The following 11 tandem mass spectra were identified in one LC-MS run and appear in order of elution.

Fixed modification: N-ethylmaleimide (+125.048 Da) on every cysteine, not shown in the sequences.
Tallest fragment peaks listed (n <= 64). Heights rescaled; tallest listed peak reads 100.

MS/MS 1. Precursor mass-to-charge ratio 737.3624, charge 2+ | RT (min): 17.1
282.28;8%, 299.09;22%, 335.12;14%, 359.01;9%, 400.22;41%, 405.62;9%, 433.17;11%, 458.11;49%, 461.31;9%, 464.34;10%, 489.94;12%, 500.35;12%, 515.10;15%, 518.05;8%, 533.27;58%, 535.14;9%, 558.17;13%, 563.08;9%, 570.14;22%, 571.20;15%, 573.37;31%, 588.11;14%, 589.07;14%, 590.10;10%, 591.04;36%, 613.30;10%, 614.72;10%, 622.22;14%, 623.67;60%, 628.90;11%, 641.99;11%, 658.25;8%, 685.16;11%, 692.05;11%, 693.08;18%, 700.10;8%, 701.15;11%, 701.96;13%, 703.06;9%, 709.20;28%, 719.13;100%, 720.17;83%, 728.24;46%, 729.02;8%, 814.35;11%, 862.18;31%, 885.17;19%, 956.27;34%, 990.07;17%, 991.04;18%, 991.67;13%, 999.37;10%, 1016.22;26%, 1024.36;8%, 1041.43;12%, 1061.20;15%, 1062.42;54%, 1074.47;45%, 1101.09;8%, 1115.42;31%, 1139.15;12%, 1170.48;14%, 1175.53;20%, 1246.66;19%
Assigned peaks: {"y3 +STK": 335.12, "y8": 862.18, "y10 +PD": 1074.47, "y12 +GD": 1246.66, "y12²⁺": 623.67, "b4": 400.22, "b10": 1024.36, "y4-NH3": 433.17, "prec-H2O²⁺": 728.24}
Suggested sequence: RAGDPDELVADSTK
Confidence in the match: good, 90%

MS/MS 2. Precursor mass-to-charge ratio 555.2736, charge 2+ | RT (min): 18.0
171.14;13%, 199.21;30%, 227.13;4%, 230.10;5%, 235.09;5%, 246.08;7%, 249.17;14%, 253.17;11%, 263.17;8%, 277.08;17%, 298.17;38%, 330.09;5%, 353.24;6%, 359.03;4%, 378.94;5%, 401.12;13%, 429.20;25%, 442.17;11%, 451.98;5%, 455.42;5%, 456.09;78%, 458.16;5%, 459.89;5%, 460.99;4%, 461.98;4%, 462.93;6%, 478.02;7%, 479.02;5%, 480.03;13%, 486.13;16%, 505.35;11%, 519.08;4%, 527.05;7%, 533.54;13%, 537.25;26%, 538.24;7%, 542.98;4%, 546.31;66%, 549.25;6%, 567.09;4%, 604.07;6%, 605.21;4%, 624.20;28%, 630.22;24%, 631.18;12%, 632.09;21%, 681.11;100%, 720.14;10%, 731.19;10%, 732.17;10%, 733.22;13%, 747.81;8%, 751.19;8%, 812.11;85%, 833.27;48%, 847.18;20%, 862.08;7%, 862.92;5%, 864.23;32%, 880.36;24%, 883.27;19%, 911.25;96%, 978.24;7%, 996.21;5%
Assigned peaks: {"y3 +NYR": 451.98, "y4 +D": 567.09, "y5 +G": 624.20, "y6 +G": 681.11, "y7 +M": 812.11, "y8 +V": 911.25, "y8²⁺": 456.09, "b2 +VV": 199.21, "b3 +V": 298.17, "b4 +M": 429.20, "b5 +G": 486.13, "y4-H2O": 549.25, "a2": 171.14, "a4": 401.12, "a5": 458.16, "a7": 630.22, "prec-H2O²⁺": 546.31}
Suggested sequence: VVVMGGDNYR
Confidence in the match: firm, 99%

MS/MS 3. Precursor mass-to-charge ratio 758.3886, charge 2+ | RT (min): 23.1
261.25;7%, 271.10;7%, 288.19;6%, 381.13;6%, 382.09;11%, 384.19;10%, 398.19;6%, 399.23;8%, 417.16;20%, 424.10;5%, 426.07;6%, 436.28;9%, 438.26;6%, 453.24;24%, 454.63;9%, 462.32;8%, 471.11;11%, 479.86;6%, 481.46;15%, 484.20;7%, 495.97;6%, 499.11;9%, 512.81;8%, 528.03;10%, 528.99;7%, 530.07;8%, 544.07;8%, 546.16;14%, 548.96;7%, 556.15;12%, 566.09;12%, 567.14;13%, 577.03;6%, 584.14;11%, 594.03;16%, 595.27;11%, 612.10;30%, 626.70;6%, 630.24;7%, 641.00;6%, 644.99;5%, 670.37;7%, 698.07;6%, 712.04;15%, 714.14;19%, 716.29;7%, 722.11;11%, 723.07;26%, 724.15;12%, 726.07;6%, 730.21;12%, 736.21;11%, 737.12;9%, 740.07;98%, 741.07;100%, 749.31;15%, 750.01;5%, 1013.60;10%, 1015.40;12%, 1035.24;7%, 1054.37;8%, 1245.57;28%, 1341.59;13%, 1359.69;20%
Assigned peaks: {"y12": 1245.57, "y13 +N": 1359.69, "b2 +RN": 271.10, "b4 +PI": 481.46, "b13": 1341.59, "y4-H2O": 398.19, "y4-NH3": 399.23, "y6-H2O": 630.24, "b7-H2O": 736.21, "a4": 453.24, "prec-H2O²⁺": 749.31}
Suggested sequence: RNPIGSENMTGLAR
Confidence in the match: good, 90%

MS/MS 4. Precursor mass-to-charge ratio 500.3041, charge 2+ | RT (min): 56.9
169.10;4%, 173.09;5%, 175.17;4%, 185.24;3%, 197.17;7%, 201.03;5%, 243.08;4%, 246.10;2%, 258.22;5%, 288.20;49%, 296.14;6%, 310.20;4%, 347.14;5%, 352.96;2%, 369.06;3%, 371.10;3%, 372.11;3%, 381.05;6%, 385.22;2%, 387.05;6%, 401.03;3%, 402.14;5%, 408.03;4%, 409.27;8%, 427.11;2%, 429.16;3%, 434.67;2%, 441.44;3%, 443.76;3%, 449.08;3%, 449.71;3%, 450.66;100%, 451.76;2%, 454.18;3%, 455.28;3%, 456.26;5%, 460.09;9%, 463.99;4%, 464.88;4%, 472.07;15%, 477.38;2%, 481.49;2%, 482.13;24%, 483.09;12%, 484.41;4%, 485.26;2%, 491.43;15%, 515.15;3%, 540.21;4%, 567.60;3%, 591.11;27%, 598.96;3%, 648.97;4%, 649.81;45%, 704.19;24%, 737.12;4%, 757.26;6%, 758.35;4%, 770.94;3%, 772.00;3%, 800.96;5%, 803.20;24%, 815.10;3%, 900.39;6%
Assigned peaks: {"y1 +R": 175.17, "y2 +A": 246.10, "y3 +T": 347.14, "y4 +L": 460.09, "y5 +M": 591.11, "y6 +I": 704.19, "y7 +V": 803.20, "y8 +P": 900.39, "y8²⁺": 450.66, "b4": 409.27, "b5 +M": 540.21, "a2": 169.10, "prec-H2O²⁺": 491.43}
Suggested sequence: VPVIMLTAR
Confidence in the match: good, 95%

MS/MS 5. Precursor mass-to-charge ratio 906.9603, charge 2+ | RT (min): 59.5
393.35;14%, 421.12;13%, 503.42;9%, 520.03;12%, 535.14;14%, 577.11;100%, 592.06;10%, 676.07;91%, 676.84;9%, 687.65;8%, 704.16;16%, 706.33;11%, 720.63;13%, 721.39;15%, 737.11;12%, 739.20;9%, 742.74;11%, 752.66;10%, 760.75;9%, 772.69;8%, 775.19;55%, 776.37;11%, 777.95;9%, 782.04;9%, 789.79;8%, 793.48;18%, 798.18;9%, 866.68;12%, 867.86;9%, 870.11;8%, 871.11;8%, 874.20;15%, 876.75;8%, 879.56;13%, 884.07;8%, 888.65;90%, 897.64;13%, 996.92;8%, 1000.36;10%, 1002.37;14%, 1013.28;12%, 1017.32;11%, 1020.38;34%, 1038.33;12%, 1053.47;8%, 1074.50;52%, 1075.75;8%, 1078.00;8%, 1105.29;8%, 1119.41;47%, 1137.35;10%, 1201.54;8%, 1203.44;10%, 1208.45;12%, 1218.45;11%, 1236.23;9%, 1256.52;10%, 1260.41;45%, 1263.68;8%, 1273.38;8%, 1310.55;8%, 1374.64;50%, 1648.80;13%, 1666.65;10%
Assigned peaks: {"y4": 520.03, "y5 +G": 577.11, "y6 +V": 676.07, "y7 +V": 775.19, "y8 +I": 888.65, "y9 +E": 1017.32, "y10 +G": 1074.50, "y11 +E": 1203.44, "y12 +G": 1260.41, "y13 +N": 1374.64, "y13²⁺": 687.65, "b7": 739.20, "b10 +GEI": 1038.33, "b11 +V": 1137.35, "b16": 1666.65, "y9-NH3": 1000.36, "b4-H2O": 421.12, "b5-H2O": 535.14, "b6-H2O": 592.06, "b7-H2O": 721.39, "b10-H2O": 1020.38, "b11-H2O": 1119.41, "b12-H2O": 1218.45, "prec-H2O²⁺": 897.64, "y7+i": 776.37}
Suggested sequence: EPIVNGEGEIVVGQNMK
Confidence in the match: firm, 99%

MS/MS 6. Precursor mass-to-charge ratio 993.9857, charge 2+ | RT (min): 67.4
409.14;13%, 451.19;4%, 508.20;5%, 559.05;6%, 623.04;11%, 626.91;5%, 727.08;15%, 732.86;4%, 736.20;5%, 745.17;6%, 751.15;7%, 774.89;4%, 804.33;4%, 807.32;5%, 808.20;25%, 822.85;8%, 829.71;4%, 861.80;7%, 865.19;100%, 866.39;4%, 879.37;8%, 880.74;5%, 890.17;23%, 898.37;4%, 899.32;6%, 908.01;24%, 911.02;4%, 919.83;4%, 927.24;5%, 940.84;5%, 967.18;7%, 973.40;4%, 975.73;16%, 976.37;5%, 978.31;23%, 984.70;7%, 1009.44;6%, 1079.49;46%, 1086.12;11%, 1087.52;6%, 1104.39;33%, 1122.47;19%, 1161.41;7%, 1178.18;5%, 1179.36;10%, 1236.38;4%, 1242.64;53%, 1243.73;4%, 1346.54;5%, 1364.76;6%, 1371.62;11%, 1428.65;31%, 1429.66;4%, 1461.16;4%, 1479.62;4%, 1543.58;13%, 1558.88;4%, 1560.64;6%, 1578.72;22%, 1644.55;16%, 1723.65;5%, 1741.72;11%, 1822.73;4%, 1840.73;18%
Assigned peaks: {"y3 +YVK": 409.14, "y4 +V": 508.20, "y5 +D": 623.04, "y6 +Q": 751.15, "y7 +G": 808.20, "y8 +G": 865.19, "y9 +L": 978.31, "y10 +T": 1079.49, "y11 +Y": 1242.64, "y12 +E": 1371.62, "y13 +G": 1428.65, "y14 +D": 1543.58, "y15 +T": 1644.55, "y15²⁺": 822.85, "y16²⁺ +L": 879.37, "y17²⁺ +G": 908.01, "b6": 559.05, "b8 +GE": 745.17, "b10 +YT": 1009.44, "b11 +L": 1122.47, "b12 +G": 1179.36, "b13 +G": 1236.38, "b14 +Q": 1364.76, "b15 +D": 1479.62, "b16 +V": 1578.72, "b17 +Y": 1741.72, "b18 +V": 1840.73, "b8-H2O": 727.08, "b9-H2O": 890.17, "b11-H2O": 1104.39, "b12-H2O": 1161.41, "b14-H2O": 1346.54, "b16-H2O": 1560.64, "b17-H2O": 1723.65, "b18-H2O": 1822.73, "y11+i": 1243.73, "y13+i": 1429.66}
Suggested sequence: ATGLTDGEYTLGGQDVYVK
Confidence in the match: firm, 99%

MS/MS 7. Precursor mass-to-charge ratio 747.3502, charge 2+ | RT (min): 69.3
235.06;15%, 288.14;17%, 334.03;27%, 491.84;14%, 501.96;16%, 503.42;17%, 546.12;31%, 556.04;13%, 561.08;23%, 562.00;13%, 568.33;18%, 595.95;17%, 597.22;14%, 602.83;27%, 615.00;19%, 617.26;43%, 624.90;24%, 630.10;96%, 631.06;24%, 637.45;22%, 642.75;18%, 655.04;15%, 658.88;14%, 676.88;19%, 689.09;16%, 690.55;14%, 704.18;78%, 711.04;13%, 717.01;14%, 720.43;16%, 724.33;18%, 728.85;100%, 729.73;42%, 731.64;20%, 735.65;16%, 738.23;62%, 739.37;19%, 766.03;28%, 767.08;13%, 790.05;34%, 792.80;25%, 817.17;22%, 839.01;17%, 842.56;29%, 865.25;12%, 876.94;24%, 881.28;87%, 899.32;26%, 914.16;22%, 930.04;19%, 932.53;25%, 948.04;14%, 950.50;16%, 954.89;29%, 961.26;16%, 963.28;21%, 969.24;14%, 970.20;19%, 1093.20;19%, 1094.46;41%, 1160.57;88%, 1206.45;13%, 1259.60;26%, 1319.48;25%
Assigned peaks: {"y2 +IR": 288.14, "y4 +EE": 546.12, "y5 +A": 617.26, "y6 +S": 704.18, "y7 +L": 817.17, "y8 +D": 932.53, "y9 +C": 1160.57, "y10 +V": 1259.60, "y10²⁺": 630.10, "b2 +AY": 235.06, "b3 +V": 334.03, "b6 +CDL": 790.05, "b10": 1206.45, "b11 +I": 1319.48, "prec-H2O²⁺": 738.23}
Suggested sequence: AYVCDLSAEEIR
Confidence in the match: firm, 99%

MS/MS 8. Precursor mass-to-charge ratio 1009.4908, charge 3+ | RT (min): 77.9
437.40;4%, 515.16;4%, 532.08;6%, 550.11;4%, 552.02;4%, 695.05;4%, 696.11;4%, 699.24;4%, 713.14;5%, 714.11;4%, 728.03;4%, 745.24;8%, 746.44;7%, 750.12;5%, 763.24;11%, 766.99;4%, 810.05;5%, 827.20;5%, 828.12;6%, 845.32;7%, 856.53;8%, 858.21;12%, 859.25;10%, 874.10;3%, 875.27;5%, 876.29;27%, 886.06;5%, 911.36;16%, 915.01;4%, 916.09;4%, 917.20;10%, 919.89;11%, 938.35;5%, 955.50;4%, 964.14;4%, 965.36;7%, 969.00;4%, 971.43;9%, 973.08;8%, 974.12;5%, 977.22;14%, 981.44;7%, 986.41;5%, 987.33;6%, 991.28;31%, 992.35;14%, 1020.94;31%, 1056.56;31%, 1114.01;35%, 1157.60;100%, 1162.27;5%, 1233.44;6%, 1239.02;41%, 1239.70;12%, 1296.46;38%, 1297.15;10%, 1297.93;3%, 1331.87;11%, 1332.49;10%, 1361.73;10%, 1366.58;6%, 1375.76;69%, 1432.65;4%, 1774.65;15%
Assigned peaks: {"y16²⁺": 827.20, "y18²⁺ +AD": 919.89, "y19²⁺ +D": 977.22, "y20²⁺ +S": 1020.94, "y21²⁺ +A": 1056.56, "y22²⁺ +D": 1114.01, "y23²⁺ +S": 1157.60, "y24²⁺ +Y": 1239.02, "y25²⁺ +D": 1296.46, "y26²⁺ +A": 1331.87, "y27²⁺ +S": 1375.76, "b5": 550.11, "b6 +Y": 713.14, "b9 +SDA": 986.41, "y17-NH3²⁺": 876.29}
Suggested sequence: IYSADYSDASDADLVVLTSGAPQKPGETR
Confidence in the match: good, 90%

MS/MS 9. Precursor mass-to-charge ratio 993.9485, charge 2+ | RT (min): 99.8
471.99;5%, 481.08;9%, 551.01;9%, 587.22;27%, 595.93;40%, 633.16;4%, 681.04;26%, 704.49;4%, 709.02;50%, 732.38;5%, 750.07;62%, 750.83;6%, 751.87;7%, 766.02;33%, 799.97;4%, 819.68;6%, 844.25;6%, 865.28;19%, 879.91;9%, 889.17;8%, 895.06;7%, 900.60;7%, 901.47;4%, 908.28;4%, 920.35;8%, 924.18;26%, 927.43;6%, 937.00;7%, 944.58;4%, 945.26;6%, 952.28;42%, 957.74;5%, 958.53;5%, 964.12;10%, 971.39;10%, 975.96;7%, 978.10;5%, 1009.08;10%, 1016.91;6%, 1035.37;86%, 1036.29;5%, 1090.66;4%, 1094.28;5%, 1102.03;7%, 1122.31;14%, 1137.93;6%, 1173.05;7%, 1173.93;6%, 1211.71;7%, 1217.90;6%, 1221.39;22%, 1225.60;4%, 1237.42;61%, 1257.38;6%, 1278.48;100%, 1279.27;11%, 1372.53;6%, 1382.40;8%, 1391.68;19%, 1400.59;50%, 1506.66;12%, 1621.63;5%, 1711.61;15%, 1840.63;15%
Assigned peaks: {"y5": 587.22, "y6 +Y": 750.07, "y7 +D": 865.28, "y9 +GL": 1035.37, "y10 +W": 1221.39, "y11 +G": 1278.48, "y12 +I": 1391.68, "y13 +D": 1506.66, "y14 +D": 1621.63, "y15²⁺ +H": 879.91, "b3 +CHD": 481.08, "b4 +D": 595.93, "b5 +I": 709.02, "b6 +G": 766.02, "b7 +W": 952.28, "b8 +G": 1009.08, "b9 +L": 1122.31, "b10 +D": 1237.42, "b11 +Y": 1400.59, "b14 +PTL": 1711.61, "b15 +E": 1840.63, "y4-H2O": 471.99, "y6-H2O": 732.38, "b11-H2O": 1382.40, "a5": 681.04, "a7": 924.18, "a9": 1094.28, "y9+i": 1036.29}
Suggested sequence: CHDDIGWGLDYPTLEK
Confidence in the match: firm, 99%

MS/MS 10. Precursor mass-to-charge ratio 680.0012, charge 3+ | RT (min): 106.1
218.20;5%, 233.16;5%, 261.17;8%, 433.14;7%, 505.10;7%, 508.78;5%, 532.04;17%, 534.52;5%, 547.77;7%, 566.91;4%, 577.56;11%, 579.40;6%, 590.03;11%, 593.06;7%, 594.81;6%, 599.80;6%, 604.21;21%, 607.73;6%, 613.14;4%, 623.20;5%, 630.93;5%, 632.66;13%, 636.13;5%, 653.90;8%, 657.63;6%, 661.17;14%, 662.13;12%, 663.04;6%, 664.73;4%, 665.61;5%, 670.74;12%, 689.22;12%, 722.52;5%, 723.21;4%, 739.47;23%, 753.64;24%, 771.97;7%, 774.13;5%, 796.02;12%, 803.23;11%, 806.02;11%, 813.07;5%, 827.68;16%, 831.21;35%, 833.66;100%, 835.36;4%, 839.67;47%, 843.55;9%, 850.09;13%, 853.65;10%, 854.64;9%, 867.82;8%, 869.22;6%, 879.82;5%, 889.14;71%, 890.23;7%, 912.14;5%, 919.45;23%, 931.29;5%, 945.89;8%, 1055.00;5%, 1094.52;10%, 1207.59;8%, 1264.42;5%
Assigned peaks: {"y3 +EER": 433.14, "y4 +V": 532.04, "y5 +E": 661.17, "y6 +L": 774.13, "y7 +G": 831.21, "y14²⁺": 853.65, "y15²⁺ +M": 919.45, "b8": 931.29, "b9 +Y": 1094.52, "b9²⁺": 547.77, "b10 +L": 1207.59, "b10²⁺": 604.21, "b11 +G": 1264.42, "b11²⁺": 632.66, "b12²⁺ +L": 689.22, "b13²⁺ +E": 753.64, "b14²⁺ +V": 803.23, "b15²⁺ +E": 867.82}
Suggested sequence: SLMYVAEHYLGLEVEER
Confidence in the match: firm, 99%

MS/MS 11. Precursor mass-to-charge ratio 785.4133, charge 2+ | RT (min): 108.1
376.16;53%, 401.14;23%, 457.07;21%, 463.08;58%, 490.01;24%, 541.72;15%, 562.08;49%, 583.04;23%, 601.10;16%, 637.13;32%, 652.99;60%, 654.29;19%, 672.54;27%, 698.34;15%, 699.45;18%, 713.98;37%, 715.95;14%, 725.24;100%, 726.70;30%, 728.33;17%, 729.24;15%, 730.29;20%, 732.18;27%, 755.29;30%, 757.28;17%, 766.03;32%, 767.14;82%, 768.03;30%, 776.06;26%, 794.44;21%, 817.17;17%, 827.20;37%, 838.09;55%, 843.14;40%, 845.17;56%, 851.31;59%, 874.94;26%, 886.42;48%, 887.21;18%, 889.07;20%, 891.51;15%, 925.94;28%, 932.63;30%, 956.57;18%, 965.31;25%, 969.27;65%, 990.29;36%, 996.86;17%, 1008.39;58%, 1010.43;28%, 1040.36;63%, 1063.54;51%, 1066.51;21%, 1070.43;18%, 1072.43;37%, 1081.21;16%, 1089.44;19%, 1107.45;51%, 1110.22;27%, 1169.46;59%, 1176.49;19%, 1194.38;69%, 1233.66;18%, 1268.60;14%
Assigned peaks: {"y4": 376.16, "y5 +S": 463.08, "y6 +V": 562.08, "y7 +Y": 725.24, "y8 +L": 838.09, "y9 +M": 969.27, "y10 +A": 1040.36, "y11 +E": 1169.46, "y12 +V": 1268.60, "b4": 401.14, "b6 +EA": 601.10, "b7 +M": 732.18, "b8 +L": 845.17, "b9 +Y": 1008.39, "b10 +V": 1107.45, "b11 +S": 1194.38, "b6-H2O": 583.04, "b9-H2O": 990.29, "b10-H2O": 1089.44, "b11-H2O": 1176.49, "prec-H2O²⁺": 776.06}
Suggested sequence: TSLVEAMLYVSGATK
Confidence in the match: firm, 99%

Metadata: Proteins were proteolysed with trypsin. The spectra come from Orbitrap Fusion Lumos, and fragmentation was by CID. Fragment masses are of low resolution, good to about 0.5 m/z.